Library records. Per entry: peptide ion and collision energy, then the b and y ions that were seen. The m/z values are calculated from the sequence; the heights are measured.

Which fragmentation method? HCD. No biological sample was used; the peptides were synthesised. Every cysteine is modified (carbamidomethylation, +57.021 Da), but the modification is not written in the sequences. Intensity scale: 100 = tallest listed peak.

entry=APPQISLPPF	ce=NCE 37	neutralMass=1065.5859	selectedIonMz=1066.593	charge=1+
• 166.086: 2 (y1)
• 169.097: 37 (b2)
• 263.139: 100 (y2)
• 266.150: 9 (b3)
• 360.192: 96 (y3)
• 394.208: 37 (b4)
• 507.293: 17 (b5)
• 594.325: 11 (b6)
• 707.409: 9 (b7)
//

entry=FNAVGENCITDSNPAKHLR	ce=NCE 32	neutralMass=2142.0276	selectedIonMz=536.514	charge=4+
• 175.119: 6 (y1)
• 262.119: 17 (b2)
• 288.203: 3 (y2)
• 333.156: 18 (b3)
• 361.227: 12 (y6²⁺)
• 418.248: 3 (y7²⁺)
• 425.262: 11 (y3)
• 432.224: 8 (b4)
• 461.764: 21 (y8²⁺)
• 519.278: 16 (y9²⁺)
• 553.357: 5 (y4)
• 569.802: 100 (y10²⁺)
• 618.288: 3 (b6)
• 619.285: 2 (b17³⁺)
• 624.394: 3 (y5)
• 626.344: 24 (y11²⁺)
• 706.359: 5 (y12²⁺)
• 721.447: 25 (y6)
• 732.331: 3 (b7)
• 763.381: 2 (y13²⁺)
• 835.490: 3 (y7)
• 856.413: 5 (y15²⁺)
• 892.362: 5 (b8)
• 922.522: 4 (y8)
• 1037.549: 3 (y9)
• 1138.596: 3 (y10)
//

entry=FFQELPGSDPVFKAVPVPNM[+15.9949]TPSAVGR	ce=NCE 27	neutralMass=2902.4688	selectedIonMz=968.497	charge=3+
• 175.119: 5 (y1)
• 232.140: 3 (y2)
• 295.144: 8 (b2)
• 344.193: 3 (y7²⁺)
• 423.203: 13 (b3)
• 523.258: 24 (y10²⁺)
• 552.245: 24 (b4)
• 586.331: 6 (y6)
• 621.319: 8 (y12²⁺)
• 665.329: 22 (b5)
• 687.378: 3 (y7)
• 762.382: 1 (b6)
• 770.419: 3 (y15²⁺)
• 782.396: 4 (b14²⁺)
• 831.930: 3 (b15²⁺)
• 834.414: 1 (y8)
• 843.953: 1 (y16²⁺)
• 906.436: 1 (b8)
• 942.014: 23 (y18²⁺)
• 948.457: 3 (y9)
• 999.527: 14 (y19²⁺)
• 1021.463: 3 (b9)
• 1043.043: 3 (y20²⁺)
• 1045.510: 22 (y10)
• 1071.554: 3 (y21²⁺)
• 1120.081: 100 (y22²⁺)
• 1176.623: 10 (y23²⁺)
• 1217.584: 4 (b11)
• 1241.144: 4 (y24²⁺)
• 1241.631: 62 (y12)
• 1340.699: 5 (y13)
• 1411.736: 5 (y14)
• 1539.831: 3 (y15)
• 1662.853: 3 (b15)
• 1686.900: 1 (y16)
//

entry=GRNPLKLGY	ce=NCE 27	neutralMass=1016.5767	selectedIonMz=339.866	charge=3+
• 182.081: 17 (y1)
• 214.130: 12 (b2)
• 239.103: 7 (y2)
• 328.173: 100 (b3)
• 345.713: 24 (y6²⁺)
• 352.187: 5 (y3)
• 390.248: 2 (b7²⁺)
• 418.759: 11 (b8²⁺)
• 425.226: 3 (b4)
• 480.282: 73 (y4)
• 538.310: 9 (b5)
• 593.366: 13 (y5)
• 666.405: 1 (b6)
• 690.419: 2 (y6)
//

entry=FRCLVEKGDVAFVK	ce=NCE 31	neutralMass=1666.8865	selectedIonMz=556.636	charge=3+
• 147.113: 90 (y1)
• 197.128: 6 (y3²⁺)
• 246.181: 39 (y2)
• 289.149: 6 (b4²⁺)
• 304.177: 6 (b2)
• 338.684: 3 (b5²⁺)
• 393.250: 13 (y3)
• 432.253: 32 (y8²⁺)
• 464.207: 10 (b3)
• 464.287: 13 (y4)
• 467.252: 6 (b7²⁺)
• 495.763: 13 (b8²⁺)
• 496.774: 10 (y9²⁺)
• 546.308: 3 (y10²⁺)
• 553.277: 42 (b9²⁺)
• 563.355: 23 (y5)
• 577.292: 55 (b4)
• 602.811: 19 (b10²⁺)
• 638.329: 48 (b11²⁺)
• 676.360: 94 (b5)
• 678.382: 23 (y6)
• 711.864: 45 (b12²⁺)
• 735.404: 100 (y7)
• 761.398: 26 (b13²⁺)
• 805.403: 100 (b6)
• 863.499: 26 (y8)
• 933.497: 6 (b7)
• 990.519: 3 (b8)
• 992.541: 19 (y9)
//

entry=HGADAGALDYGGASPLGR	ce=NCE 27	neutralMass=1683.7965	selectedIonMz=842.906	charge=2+
• 175.119: 8 (y1)
• 195.088: 73 (b2)
• 232.140: 9 (y2)
• 266.125: 29 (b3)
• 381.152: 66 (b4)
• 442.277: 29 (y4)
• 452.189: 47 (b5)
• 509.210: 18 (b6)
• 529.309: 14 (y5)
• 580.247: 37 (b7)
• 600.346: 5 (y6)
• 657.368: 8 (y7)
• 693.331: 31 (b8)
• 714.389: 33 (y8)
• 774.376: 13 (y17²⁺)
• 808.358: 59 (b9)
• 877.453: 100 (y9)
• 971.422: 15 (b10)
• 992.480: 60 (y10)
• 1028.443: 5 (b11)
• 1085.465: 4 (b12)
• 1105.564: 54 (y11)
• 1156.502: 10 (b13)
• 1176.601: 22 (y12)
• 1233.622: 62 (y13)
• 1243.534: 18 (b14)
• 1304.659: 62 (y14)
• 1340.587: 5 (b15)
• 1419.686: 39 (y15)
• 1453.671: 5 (b16)
• 1490.723: 49 (y16)
• 1510.692: 4 (b17)
• 1547.745: 60 (y17)
//

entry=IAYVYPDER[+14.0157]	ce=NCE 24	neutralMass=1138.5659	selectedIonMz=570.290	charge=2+
• 185.128: 25 (b2)
• 189.135: 2 (y1)
• 318.177: 15 (y2)
• 347.164: 11 (y5²⁺)
• 348.192: 39 (b3)
• 433.204: 3 (y3)
• 447.260: 18 (b4)
• 478.230: 23 (y7²⁺)
• 513.748: 1 (y8²⁺)
• 530.257: 62 (y4)
• 610.324: 7 (b5)
• 693.320: 100 (y5)
• 792.389: 43 (y6)
• 955.452: 46 (y7)
• 1026.489: 16 (y8)
//

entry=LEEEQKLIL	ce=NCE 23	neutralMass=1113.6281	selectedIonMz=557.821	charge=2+
• 132.102: 30 (y1)
• 243.134: 51 (b2)
• 245.186: 25 (y2)
• 358.270: 2 (y3)
• 372.177: 8 (b3)
• 379.190: 4 (b6²⁺)
• 435.732: 35 (b7²⁺)
• 436.758: 2 (y7²⁺)
• 486.365: 6 (y4)
• 492.274: 34 (b8²⁺)
• 501.219: 4 (b4)
• 501.279: 3 (y8²⁺)
• 614.424: 7 (y5)
• 629.278: 6 (b5)
• 743.466: 13 (y6)
• 757.373: 19 (b6)
• 870.457: 100 (b7)
• 872.509: 53 (y7)
• 983.541: 46 (b8)
• 1001.551: 10 (y8)
//

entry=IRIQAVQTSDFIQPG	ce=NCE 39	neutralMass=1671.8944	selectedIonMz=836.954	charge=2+
• 173.092: 83 (y2)
• 270.192: 5 (b2)
• 301.151: 2 (y3)
• 383.277: 2 (b3)
• 405.253: 2 (b7²⁺)
• 455.777: 3 (b8²⁺)
• 511.335: 7 (b4)
• 582.372: 13 (b5)
• 681.441: 24 (b6)
• 809.499: 13 (b7)
• 910.547: 3 (b8)
• 997.579: 2 (b9)
• 1112.606: 100 (b10)
• 1259.674: 22 (b11)
• 1372.758: 5 (b12)
• 1500.817: 6 (b13)
//

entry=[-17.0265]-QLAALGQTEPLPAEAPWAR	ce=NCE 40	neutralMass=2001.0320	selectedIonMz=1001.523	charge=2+
• 175.119: 43 (y1)
• 225.123: 7 (b2)
• 246.156: 5 (y2)
• 296.160: 86 (b3)
• 367.198: 86 (b4)
• 432.235: 4 (y3)
• 480.282: 19 (b5)
• 529.288: 40 (y4)
• 537.303: 10 (b6)
• 600.325: 47 (y5)
• 729.368: 7 (y6)
• 800.405: 4 (y7)
• 897.458: 67 (y8)
• 1010.542: 5 (y9)
• 1107.595: 100 (y10)
• 1236.637: 16 (y11)
• 1337.685: 25 (y12)
• 1522.765: 16 (y14)
//

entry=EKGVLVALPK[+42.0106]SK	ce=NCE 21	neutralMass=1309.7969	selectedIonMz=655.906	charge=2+
• 147.113: 3 (y1)
• 234.145: 5 (y2)
• 258.145: 22 (b2)
• 315.166: 5 (b3)
• 414.235: 43 (b4)
• 501.303: 71 (y4)
• 527.319: 29 (b5)
• 591.384: 15 (y11²⁺)
• 614.387: 35 (y5)
• 626.387: 41 (b6)
• 685.424: 87 (y6)
• 697.424: 15 (b7)
• 784.493: 83 (y7)
• 810.508: 41 (b8)
• 897.577: 100 (y8)
• 996.645: 5 (y9)
• 1053.667: 67 (y10)
• 1164.699: 5 (b11)
//

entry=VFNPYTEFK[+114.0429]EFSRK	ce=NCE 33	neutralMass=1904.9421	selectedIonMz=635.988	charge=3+
• 147.113: 21 (y1)
• 247.144: 26 (b2)
• 361.187: 5 (b3)
• 390.246: 7 (y3)
• 537.314: 14 (y4)
• 592.807: 6 (y8²⁺)
• 643.330: 21 (y9²⁺)
• 666.357: 20 (y5)
• 724.862: 24 (y10²⁺)
• 773.388: 100 (y11²⁺)
• 830.410: 35 (y12²⁺)
• 903.944: 10 (y13²⁺)
• 908.495: 15 (y6)
• 1055.563: 16 (y7)
• 1184.606: 14 (y8)
• 1285.654: 29 (y9)
• 1448.717: 9 (y10)
//

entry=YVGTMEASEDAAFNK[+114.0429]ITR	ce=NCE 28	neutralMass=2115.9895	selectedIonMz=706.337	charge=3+
• 175.119: 16 (y1)
• 263.139: 64 (b2)
• 276.167: 27 (y2)
• 320.160: 9 (b3)
• 373.219: 7 (y5²⁺)
• 389.251: 26 (y3)
• 421.208: 10 (b4)
• 446.754: 18 (y6²⁺)
• 517.791: 6 (y8²⁺)
• 575.304: 7 (y9²⁺)
• 631.389: 24 (y4)
• 681.291: 6 (b6)
• 683.341: 11 (y11²⁺)
• 718.860: 23 (y12²⁺)
• 745.432: 61 (y5)
• 783.381: 26 (y13²⁺)
• 848.902: 25 (y14²⁺)
• 892.500: 84 (y6)
• 899.425: 14 (y15²⁺)
• 927.936: 100 (y16²⁺)
• 963.537: 65 (y7)
• 977.470: 21 (y17²⁺)
• 1034.574: 43 (y8)
• 1083.430: 10 (b10)
• 1149.601: 48 (y9)
• 1278.644: 30 (y10)
• 1365.676: 42 (y11)
• 1436.713: 21 (y12)
• 1565.755: 6 (y13)
//

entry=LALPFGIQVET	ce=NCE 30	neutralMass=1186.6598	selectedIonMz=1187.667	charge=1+
• 185.128: 15 (b2)
• 249.108: 4 (y2)
• 298.213: 14 (b3)
• 348.177: 4 (y3)
• 476.235: 15 (y4)
• 542.334: 6 (b5)
• 589.319: 1 (y5)
• 599.355: 100 (b6)
• 646.341: 2 (y6)
• 712.439: 26 (b7)
• 793.409: 2 (y7)
• 840.498: 16 (b8)
• 890.462: 56 (y8)
• 939.566: 9 (b9)
• 1003.546: 12 (y9)
• 1068.609: 2 (b10)
//